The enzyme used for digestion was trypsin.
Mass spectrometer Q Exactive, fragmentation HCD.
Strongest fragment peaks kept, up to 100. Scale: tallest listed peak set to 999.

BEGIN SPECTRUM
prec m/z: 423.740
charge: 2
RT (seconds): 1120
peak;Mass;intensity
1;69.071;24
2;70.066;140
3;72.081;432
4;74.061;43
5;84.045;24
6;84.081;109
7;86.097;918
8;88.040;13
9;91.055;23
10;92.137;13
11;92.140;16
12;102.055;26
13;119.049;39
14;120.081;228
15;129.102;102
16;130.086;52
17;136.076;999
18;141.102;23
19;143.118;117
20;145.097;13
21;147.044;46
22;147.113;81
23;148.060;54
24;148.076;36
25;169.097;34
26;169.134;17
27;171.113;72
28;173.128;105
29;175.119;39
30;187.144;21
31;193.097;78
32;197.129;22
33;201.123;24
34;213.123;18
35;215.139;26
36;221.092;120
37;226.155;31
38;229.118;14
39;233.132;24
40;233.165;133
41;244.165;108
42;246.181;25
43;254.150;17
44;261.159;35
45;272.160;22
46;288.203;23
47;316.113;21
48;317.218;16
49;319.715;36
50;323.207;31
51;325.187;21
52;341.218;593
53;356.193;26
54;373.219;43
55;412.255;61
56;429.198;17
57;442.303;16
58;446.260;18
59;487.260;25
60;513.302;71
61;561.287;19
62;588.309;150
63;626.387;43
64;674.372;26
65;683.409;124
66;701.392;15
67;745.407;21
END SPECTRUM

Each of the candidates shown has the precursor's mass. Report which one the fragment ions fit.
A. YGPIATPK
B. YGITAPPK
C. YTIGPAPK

It is B, YGITAPPK. The number of matched b and y ions is 5 for A, 8 for B and 4 for C.

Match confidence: confident
Peak annotations: 70.066 immonium P; 74.061 immonium T; 84.081 immonium K-NH3; 86.097 immonium L/I; 129.102 y1-H2O; 130.086 y1-NH3; 136.076 immonium Y; 141.102 internal AP-CO; 143.118 internal GI-CO; 147.113 y1; 169.097 internal AP; 171.113 internal GI; 187.144 internal IT-CO; 193.097 a2; 197.129 internal IT-H2O; 215.139 internal IT; 221.092 b2; 226.155 y2-H2O; 244.165 y2; 254.150 internal GIT-H2O; 272.160 internal GIT; 323.207 y3-H2O; 341.218 y3; 412.255 y4; 513.302 y5; 626.387 y6; 683.409 y7